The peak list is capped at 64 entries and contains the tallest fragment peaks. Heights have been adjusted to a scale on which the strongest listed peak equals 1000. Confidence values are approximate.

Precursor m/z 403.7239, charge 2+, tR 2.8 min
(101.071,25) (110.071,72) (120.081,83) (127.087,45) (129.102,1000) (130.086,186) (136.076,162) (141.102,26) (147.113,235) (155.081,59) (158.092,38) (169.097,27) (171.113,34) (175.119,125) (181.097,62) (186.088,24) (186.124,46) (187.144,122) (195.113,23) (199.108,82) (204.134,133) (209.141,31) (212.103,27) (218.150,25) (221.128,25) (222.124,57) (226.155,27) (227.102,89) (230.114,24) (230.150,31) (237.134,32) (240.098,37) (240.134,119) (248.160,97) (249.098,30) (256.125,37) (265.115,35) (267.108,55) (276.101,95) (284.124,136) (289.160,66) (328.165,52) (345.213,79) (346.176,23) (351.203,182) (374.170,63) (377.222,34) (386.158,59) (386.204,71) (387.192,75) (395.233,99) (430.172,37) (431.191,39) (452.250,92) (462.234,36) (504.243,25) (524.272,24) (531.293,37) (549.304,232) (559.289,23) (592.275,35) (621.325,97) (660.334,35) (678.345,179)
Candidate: KGPEFTK (confident, 99%)
PTMs: none | Calculated monoisotopic mass: 805.4334 Da | Intensity explained: 47% | Bonds covered: 6 of 6 | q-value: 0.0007 | Neutral mass: 805.433 Da | Stretches of unproven order: none
Interpreted peaks:
y1: 147.113
y2: 248.160
y3: 395.233
y4: 524.272
y5: 621.325
y6: 678.345
b2: 186.124
b5: 559.289
b6: 660.334
y1-H2O: 129.102
y1-NH3: 130.086
y2-H2O: 230.150
y3-H2O: 377.222
b2-NH3: 169.097
a5: 531.293
int GPE: 284.124
int PEF: 374.170
int GPEF: 431.191
Imm-F: 120.081

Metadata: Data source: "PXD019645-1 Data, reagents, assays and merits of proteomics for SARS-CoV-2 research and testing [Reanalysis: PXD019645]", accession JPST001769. The sample was digested using trypsin. The mass spectrometer was Orbitrap Fusion Lumos.